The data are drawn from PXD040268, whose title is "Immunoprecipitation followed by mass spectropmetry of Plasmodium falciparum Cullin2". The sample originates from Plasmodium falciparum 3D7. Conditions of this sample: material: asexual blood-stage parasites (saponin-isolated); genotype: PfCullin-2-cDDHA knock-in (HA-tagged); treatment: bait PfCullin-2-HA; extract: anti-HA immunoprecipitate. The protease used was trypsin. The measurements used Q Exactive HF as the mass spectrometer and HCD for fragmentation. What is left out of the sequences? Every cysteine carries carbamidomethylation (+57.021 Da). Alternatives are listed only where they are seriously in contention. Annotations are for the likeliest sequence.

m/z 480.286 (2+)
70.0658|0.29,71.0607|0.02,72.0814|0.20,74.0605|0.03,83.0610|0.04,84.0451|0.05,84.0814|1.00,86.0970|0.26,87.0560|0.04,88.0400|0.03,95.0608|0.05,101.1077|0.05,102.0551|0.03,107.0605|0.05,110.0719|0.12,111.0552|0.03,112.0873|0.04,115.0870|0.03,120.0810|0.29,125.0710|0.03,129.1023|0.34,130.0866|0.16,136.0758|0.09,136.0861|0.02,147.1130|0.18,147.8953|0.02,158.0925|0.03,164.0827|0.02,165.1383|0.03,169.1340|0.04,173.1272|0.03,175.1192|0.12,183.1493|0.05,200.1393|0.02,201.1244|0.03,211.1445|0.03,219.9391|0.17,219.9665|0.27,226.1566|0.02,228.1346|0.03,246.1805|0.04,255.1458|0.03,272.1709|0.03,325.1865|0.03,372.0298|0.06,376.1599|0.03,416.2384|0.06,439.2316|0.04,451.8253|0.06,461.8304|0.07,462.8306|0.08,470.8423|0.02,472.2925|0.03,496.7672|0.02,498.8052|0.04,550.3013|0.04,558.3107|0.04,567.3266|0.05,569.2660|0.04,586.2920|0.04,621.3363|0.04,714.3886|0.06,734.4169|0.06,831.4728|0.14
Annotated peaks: [(70.0658, "imm. P"), (72.0814, "imm. V"), (84.0814, "imm. K-NH3"), (86.0970, "imm. L/I"), (87.0560, "imm. N"), (101.1077, "a1"), (120.0810, "imm. F"), (129.1023, "y1-H2O"), (130.0866, "y1-NH3"), (147.1130, "y1"), (226.1566, "b2"), (246.1805, "y2"), (325.1865, "int(PLN)"), (376.1599, "int(NNF)"), (416.2384, "y7++"), (439.2316, "int(PLNN)"), (550.3013, "b5-NH3"), (567.3266, "b5"), (621.3363, "y5"), (714.3886, "b6"), (734.4169, "y6"), (831.4728, "y7")]
Best candidate: KPLNNFVK (0.99)
PTMs: none; Formula: C45H74N12O11; Monoisotopic mass: 958.5600 Da; Explained intensity: 62%; Bond coverage: 6 of 7; Taxon: Plasmodium falciparum; Precursor neutral mass: 958.557 Da; Order not fixed by the main ion series: none